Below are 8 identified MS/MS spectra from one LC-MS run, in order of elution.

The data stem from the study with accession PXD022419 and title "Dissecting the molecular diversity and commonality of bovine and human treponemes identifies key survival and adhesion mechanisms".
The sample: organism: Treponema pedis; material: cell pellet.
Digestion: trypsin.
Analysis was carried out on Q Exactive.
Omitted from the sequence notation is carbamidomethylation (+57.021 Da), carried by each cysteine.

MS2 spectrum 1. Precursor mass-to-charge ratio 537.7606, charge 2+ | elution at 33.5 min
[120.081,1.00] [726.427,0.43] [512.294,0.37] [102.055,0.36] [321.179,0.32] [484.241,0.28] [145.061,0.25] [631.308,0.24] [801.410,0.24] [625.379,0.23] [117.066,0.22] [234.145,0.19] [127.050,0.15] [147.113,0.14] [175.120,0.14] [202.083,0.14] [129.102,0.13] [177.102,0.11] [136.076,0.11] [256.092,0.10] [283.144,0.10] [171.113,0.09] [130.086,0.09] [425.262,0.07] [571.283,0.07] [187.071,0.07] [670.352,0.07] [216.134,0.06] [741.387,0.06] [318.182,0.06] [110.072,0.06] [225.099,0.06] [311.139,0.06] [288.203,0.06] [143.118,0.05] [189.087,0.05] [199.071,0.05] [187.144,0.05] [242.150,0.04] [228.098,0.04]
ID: GSEGLFYSSK
Probability correct: 99%
Modified residues: none; Elemental formula: C48H71N11O17; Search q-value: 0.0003
Fragment annotation: immonium E = 102.055, a2 = 117.066, immonium F = 120.081, b2-18 = 127.050, y1-18 = 129.102, y1-17 = 130.086, immonium Y = 136.076, internal-GL-28 = 143.118, b2 = 145.061, y1 = 147.113, internal-GL = 171.113, internal-EG = 187.071, y2-18 = 216.134, y2 = 234.145, b3-18 = 256.092, internal-FY-28 = 283.144, internal-FY = 311.139, internal-GLF = 318.182, y3 = 321.179, y4 = 484.241, y5 = 631.308, y7 = 801.410
Further peaks fit a co-eluting peptide: SGGFTISHLR, 2+, precursor 537.79. Ions: y1 = 175.120, b3 = 202.083, y2 = 288.203, y3 = 425.262, y4 = 512.294, y5 = 625.379, y6 = 726.427

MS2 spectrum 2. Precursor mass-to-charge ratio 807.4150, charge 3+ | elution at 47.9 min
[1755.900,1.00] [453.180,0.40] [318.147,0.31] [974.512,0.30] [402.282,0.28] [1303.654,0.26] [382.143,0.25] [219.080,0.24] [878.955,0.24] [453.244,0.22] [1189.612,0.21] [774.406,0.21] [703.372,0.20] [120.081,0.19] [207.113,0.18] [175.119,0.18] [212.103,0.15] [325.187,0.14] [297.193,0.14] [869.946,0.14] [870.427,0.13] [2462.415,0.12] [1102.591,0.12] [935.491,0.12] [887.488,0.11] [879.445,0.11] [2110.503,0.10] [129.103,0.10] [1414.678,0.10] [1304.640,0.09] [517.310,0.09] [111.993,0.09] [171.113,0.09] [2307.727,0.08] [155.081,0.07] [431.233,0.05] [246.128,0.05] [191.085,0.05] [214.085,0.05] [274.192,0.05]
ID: SFM(+15.99)AVLPGGLQNSQSLAADDKVR
Probability correct: 99%
Modified residues: oxidation on M3; Elemental formula: C103H170N30O35S; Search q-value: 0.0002
Fragment annotation: immonium F = 120.081, internal-PG = 155.081, internal-AV = 171.113, y1 = 175.119, internal-M(+15.99)A-28 = 191.085, a2 = 207.113, internal-PGG = 212.103, internal-M(+15.99)A = 219.080, y2 = 274.192, b3-64 = 318.147, internal-LPGG = 325.187, b3 = 382.143, y3 = 402.282, internal-M(+15.99)AVL = 431.233, b4 = 453.180, internal-PGGLQ = 453.244, y4 = 517.310, y6 = 703.372, y7 = 774.406, y17-17^2 = 869.946, y8 = 887.488, y9 = 974.512, y10 = 1102.591, y11 = 1189.612, y12 = 1303.654, y13-17 = 1414.678, y17 = 1755.900

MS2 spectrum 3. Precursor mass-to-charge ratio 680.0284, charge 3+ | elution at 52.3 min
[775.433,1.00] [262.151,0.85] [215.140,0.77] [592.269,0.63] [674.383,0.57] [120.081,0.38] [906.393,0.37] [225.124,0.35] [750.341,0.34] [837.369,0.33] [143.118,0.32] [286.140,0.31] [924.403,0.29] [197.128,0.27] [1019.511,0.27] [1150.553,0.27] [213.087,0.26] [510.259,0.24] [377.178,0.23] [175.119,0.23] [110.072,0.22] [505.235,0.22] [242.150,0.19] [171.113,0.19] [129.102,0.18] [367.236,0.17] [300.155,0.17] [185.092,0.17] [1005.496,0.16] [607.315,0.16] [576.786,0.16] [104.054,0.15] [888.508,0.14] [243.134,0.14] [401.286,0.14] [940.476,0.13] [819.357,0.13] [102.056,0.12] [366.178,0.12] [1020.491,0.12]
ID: IQVEHPVSEMITGTDIIR
Probability correct: 90%
Modified residues: none; Elemental formula: C88H148N24O29S; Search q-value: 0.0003
Fragment annotation: immonium E = 102.056, immonium M = 104.054, immonium H = 110.072, y1 = 175.119, b2-17 = 225.124, b2 = 242.150, internal-VEH = 366.178, y3 = 401.286, b9^2 = 510.259, b5 = 607.315, y6 = 674.383, y7 = 775.433, y8 = 888.508, b9 = 1019.511, b10 = 1150.553
Further peaks fit a co-eluting peptide: ELGLDPDPSKHTIEFLSSGTSQDSR, 4+, precursor 679.83. Ions: b2 = 243.134, y2 = 262.151, b3 = 300.155, y3 = 377.178, y4 = 505.235, y5 = 592.269, y7 = 750.341, y8 = 837.369, y9 = 924.403

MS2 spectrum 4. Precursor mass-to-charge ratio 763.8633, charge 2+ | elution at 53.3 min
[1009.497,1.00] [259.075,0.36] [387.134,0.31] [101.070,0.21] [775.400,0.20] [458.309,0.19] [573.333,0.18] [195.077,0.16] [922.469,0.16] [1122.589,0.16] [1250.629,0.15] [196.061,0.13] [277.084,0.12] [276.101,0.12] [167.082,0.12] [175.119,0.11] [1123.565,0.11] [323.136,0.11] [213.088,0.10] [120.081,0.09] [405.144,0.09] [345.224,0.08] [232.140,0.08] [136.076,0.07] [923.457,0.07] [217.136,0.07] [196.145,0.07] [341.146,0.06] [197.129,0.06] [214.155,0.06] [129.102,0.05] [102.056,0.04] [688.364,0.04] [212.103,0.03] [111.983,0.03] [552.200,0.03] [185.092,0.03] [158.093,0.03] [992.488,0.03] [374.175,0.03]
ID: EM(+15.99)QISFSDDILGR
Probability correct: 99%
Modified residues: oxidation on M2; Elemental formula: C64H103N17O24S; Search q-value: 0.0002
Fragment annotation: immonium Q = 101.070, a1 = 102.056, immonium F = 120.081, y1-17 = 158.093, y1 = 175.119, b2-64 = 213.088, y2 = 232.140, b2-18 = 259.075, internal-M(+15.99)Q = 276.101, b2 = 277.084, b3-64 = 341.146, y3 = 345.224, b3-18 = 387.134, b3 = 405.144, y4 = 458.309, y5 = 573.333, y6 = 688.364, y7 = 775.400, y8 = 922.469, y9-17 = 992.488, y9 = 1009.497, y10 = 1122.589, y11 = 1250.629

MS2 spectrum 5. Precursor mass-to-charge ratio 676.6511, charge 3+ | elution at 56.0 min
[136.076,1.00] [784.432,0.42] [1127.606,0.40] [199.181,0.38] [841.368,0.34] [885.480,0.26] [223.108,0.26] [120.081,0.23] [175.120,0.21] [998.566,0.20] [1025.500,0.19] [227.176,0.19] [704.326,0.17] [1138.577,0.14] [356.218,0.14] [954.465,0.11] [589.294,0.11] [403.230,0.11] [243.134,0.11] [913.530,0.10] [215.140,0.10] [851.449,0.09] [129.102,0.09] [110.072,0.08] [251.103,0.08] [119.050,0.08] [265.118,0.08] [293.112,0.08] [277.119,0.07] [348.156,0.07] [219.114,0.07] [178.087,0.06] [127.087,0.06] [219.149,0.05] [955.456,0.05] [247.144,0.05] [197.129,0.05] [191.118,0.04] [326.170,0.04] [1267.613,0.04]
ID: YSYEAFELALHDADVER
Probability correct: 99%
Modified residues: none; Elemental formula: C91H130N22O31; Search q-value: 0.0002
Fragment annotation: immonium H = 110.072, immonium F = 120.081, immonium Y = 136.076, y1 = 175.120, internal-AF-28 = 191.118, internal-EL-28 = 215.140, internal-AF = 219.114, a2 = 223.108, internal-EL = 243.134, b2 = 251.103, internal-YE-28 = 265.118, internal-FE = 277.119, internal-YE = 293.112, internal-EAF = 348.156, y3 = 403.230, y5 = 589.294, y6 = 704.326, y7 = 841.368, y8 = 954.465, y9 = 1025.500, y10 = 1138.577, y11 = 1267.613
Further peaks fit a co-eluting peptide: IIEITPNGIIDR, 2+, precursor 677.39. Ions: b2 = 227.176, b3 = 356.218, y7 = 784.432, y8 = 885.480, y9 = 998.566, y10 = 1127.606

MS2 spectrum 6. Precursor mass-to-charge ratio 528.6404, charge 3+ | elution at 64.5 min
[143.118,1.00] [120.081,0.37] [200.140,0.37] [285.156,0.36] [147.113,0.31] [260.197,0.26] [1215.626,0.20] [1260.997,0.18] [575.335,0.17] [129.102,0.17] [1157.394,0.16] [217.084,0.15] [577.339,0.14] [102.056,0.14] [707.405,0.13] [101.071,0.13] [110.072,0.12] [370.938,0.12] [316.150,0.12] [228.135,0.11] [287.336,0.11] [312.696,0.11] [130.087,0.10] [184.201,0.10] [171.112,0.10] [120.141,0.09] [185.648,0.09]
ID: GINLLEQQISEVIK
Probability correct: 90%
Modified residues: none; Elemental formula: C70H122N18O23; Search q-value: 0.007
Fragment annotation: immonium Q = 101.071, immonium E = 102.056, y1-18 = 129.102, y1-17 = 130.087, a2 = 143.118, y1 = 147.113, b2 = 171.112, internal-IN-28 = 200.140, internal-SE = 217.084, internal-IN = 228.135, y2 = 260.197, b3 = 285.156, internal-SEV = 316.150, y5 = 575.335, y12^2 = 707.405

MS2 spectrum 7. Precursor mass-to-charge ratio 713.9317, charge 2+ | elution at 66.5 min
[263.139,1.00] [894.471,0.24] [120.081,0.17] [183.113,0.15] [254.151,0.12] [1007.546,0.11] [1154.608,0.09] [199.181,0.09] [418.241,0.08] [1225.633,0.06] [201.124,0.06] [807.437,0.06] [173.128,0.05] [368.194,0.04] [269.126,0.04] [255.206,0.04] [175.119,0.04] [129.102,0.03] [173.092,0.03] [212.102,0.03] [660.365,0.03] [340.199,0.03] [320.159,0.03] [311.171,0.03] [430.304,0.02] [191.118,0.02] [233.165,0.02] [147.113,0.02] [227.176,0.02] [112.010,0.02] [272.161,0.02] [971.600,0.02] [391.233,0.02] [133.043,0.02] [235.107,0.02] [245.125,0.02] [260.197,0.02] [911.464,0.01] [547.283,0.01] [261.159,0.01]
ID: ILDNSEVLLAVLK
Probability correct: 90%
Modified residues: none; Elemental formula: C65H115N15O20; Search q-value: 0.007
Fragment annotation: y1-18 = 129.102, y1 = 147.113, a2 = 199.181, b2 = 227.176, y2 = 260.197, y4 = 430.304, y9 = 971.600
Further peaks fit a co-eluting peptide: VTAFISFIEGVSR, 2+, precursor 713.39. Ions: y1 = 175.119, b2 = 201.124, b3 = 272.161, y4 = 418.241, y5 = 547.283, y6 = 660.365, y7 = 807.437, y8 = 894.471, y9 = 1007.546

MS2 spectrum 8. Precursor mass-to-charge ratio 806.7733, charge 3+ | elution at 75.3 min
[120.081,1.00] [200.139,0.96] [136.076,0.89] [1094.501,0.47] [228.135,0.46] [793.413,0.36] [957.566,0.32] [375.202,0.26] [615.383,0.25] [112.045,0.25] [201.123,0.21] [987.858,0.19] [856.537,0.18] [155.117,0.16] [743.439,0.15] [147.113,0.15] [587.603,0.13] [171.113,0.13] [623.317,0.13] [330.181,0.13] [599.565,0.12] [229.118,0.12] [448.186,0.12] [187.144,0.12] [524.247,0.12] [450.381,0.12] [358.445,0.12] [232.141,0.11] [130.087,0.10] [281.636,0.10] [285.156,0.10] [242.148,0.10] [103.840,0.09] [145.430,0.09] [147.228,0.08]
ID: NIFAVGTGPGAAEYLTLQAVNAIK
Probability correct: 90%
Modified residues: none; Elemental formula: C110H176N28O33; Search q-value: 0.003
Fragment annotation: immonium F = 120.081, y1-17 = 130.087, immonium Y = 136.076, y1 = 147.113, internal-AV = 171.113, a2 = 200.139, b2 = 228.135, internal-AVN = 285.156, b3 = 375.202, y6 = 615.383, y7 = 743.439, y8 = 856.537, y9 = 957.566